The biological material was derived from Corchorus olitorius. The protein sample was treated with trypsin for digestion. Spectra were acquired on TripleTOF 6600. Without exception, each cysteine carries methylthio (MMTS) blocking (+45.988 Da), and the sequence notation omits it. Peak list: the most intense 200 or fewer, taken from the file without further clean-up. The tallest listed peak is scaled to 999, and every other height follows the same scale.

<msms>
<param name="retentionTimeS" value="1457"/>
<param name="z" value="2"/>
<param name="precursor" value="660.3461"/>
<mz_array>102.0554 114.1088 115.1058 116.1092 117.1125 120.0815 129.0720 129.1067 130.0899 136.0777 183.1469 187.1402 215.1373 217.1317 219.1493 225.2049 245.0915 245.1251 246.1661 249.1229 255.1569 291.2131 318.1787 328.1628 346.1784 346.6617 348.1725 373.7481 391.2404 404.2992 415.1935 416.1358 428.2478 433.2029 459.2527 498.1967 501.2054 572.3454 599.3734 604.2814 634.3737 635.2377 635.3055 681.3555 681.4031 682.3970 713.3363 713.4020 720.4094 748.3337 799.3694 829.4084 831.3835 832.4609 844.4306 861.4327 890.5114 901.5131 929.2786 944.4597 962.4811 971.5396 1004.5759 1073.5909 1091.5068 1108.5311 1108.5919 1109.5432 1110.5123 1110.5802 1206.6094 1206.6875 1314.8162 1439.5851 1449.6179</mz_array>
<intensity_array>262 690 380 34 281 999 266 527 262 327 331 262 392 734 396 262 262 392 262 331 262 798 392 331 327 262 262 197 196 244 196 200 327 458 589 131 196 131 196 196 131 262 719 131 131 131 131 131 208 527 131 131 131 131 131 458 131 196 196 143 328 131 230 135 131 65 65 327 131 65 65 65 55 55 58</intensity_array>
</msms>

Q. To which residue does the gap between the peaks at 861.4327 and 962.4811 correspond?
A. Difference 101.0484, in line with threonine (T) (residue mass 101.0477).

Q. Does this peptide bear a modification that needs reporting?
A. Negative.

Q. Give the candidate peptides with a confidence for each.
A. LPFTLLSDDGNK
Estimated probability: 0.99

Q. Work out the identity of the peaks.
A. F immonium = 120.0815, b4+ = 459.2527, y7+ = 748.3337, y4+ = 433.2029, y8+ = 861.4327, y3+ = 318.1787, a2+ = 183.1469, internal-PFT-H2O = 328.1628, y9+ = 962.4811, internal-PFT = 346.1784, y10+ = 1109.5432, y1-NH3+ = 130.0899, y4-H2O+ = 415.1935, y9-H2O+ = 944.4597, b5+ = 572.3454, y11+ = 1206.6094